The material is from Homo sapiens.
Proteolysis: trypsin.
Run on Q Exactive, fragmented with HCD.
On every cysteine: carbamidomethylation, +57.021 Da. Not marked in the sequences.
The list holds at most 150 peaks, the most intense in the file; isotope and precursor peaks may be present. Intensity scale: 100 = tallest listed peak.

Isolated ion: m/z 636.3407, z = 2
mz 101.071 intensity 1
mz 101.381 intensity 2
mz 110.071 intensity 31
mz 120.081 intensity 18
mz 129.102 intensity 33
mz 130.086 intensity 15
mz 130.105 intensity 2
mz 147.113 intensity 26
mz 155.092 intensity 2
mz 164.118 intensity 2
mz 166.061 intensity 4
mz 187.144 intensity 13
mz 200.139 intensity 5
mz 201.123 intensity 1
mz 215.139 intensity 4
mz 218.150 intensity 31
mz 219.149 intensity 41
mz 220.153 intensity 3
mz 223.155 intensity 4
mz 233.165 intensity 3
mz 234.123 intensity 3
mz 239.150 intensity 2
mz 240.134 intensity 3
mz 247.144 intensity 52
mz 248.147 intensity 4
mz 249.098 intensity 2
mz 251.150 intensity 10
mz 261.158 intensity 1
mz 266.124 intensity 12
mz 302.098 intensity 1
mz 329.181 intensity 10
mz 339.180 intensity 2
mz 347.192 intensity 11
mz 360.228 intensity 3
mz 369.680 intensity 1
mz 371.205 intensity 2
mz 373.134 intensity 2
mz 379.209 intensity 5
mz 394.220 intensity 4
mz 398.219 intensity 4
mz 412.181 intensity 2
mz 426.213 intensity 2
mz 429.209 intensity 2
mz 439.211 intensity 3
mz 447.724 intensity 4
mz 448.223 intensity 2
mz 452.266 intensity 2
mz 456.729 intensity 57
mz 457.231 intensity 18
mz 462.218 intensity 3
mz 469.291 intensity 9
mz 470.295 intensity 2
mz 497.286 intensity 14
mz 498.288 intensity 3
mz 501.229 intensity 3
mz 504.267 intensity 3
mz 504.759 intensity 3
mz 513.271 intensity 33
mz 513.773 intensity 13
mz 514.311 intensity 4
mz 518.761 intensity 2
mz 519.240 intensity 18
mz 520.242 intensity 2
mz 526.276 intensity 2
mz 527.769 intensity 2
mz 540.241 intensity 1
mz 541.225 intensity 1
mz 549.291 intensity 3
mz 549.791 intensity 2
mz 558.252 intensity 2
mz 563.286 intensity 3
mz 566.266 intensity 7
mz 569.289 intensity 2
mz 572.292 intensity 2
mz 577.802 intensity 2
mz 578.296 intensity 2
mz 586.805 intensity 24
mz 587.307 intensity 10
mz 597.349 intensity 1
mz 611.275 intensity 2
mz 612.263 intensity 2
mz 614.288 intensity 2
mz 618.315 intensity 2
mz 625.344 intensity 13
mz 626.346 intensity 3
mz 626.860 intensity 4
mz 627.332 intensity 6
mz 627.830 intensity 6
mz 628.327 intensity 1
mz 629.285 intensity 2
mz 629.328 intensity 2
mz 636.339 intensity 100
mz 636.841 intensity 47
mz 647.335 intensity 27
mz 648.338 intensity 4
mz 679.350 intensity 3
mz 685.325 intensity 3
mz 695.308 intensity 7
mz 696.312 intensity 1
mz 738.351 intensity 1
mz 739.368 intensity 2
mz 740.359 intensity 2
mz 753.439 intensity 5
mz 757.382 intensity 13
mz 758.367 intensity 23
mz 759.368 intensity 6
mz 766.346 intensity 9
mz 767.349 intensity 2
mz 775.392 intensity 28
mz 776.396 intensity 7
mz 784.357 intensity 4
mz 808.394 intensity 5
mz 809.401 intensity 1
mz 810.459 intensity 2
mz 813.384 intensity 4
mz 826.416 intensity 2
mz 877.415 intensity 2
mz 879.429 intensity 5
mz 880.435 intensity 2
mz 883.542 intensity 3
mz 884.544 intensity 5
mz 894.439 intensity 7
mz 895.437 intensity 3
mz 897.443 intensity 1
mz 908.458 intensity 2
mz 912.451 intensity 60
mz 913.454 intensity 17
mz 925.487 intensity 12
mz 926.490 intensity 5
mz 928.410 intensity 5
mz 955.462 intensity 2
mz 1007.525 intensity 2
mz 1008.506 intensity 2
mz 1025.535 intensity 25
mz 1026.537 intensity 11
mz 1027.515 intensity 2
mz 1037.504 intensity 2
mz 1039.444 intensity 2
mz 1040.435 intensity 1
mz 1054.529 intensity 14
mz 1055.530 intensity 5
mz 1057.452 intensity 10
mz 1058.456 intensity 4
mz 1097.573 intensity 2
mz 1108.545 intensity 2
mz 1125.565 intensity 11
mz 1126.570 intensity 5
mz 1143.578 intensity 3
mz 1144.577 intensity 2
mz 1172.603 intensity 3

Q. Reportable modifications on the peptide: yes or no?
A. None to report.

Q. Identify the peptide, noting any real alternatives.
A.
- VFIHQKGDEAK - 99%

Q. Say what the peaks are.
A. y1 147.113 | y2 218.150 | y3 347.192 | y4 462.218 | y5 519.240 | y6 647.335 | y7 775.392 | y8 912.451 | y8^2+ 456.729 | y9 1025.535 | y9^2+ 513.271 | y10 1172.603 | y10^2+ 586.805 | b2 247.144 | b3 360.228 | b4 497.286 | b5 625.344 | b6 753.439 | b7 810.459 | b8 925.487 | b9 1054.529 | b9^2+ 527.769 | b10 1125.565 | b10^2+ 563.286 | y1-H2O 129.102 | y1-NH3 130.086 | y2-H2O 200.139 | y2-NH3 201.123 | y3-H2O 329.181 | y5-H2O 501.229 | y6-H2O 629.328 | y7-H2O 757.382 | y7-NH3 758.367 | y8-H2O 894.439 | y8-H2O^2+ 447.724 | y9-H2O 1007.525 | y9-NH3 1008.506 | y9-H2O^2+ 504.267 | y9-NH3^2+ 504.759 | y10-H2O^2+ 577.802 | y10-NH3^2+ 578.296 | b8-NH3 908.458 | b9-NH3 1037.504 | b9-H2O^2+ 518.761 | b10-NH3 1108.545 | a2 219.149 | a4 469.291 | a5 597.349 | a9 1026.537 | a10 1097.573 | precursor-H2O^2+ 627.332 | precursor-NH3^2+ 627.830 | precursor^2+ 636.339 | int(IH-CO) 223.155 | int(FI-CO) 233.165 | int(IH) 251.150 | int(FI) 261.158 | int(HQ) 266.124 | int(GDE) 302.098 | int(GDEA) 373.134 | int(IHQ) 379.209 | int(HQK) 394.220 | int(FIH) 398.219 | int(QKGD) 429.209 | int(FIHQ) 526.276 | imm. Q 101.071 | imm. H 110.071 | imm. F 120.081 | y1-H2O 13C 130.105 | a2 13C 220.153 | b2 13C 248.147 | y8-H2O^2+ 13C 448.223 | y8^2+ 13C 457.231 | a4 13C 470.295 | b4 13C 498.288 | y9^2+ 13C 513.773 | y5 13C 520.242 | y10^2+ 13C 587.307 | b5 13C 626.346 | precursor-NH3^2+ 13C 628.327 | precursor^2+ 13C 636.841 | y6 13C 648.338 | y7-NH3 13C 759.368 | y7 13C 776.396 | y8-H2O 13C 895.437 | y8 13C 913.454 | b8 13C 926.490 | b9 13C 1055.530 | b10 13C 1126.570

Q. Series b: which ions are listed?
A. b2, b3, b4, b5, b6, b7, b8, b9 and b10.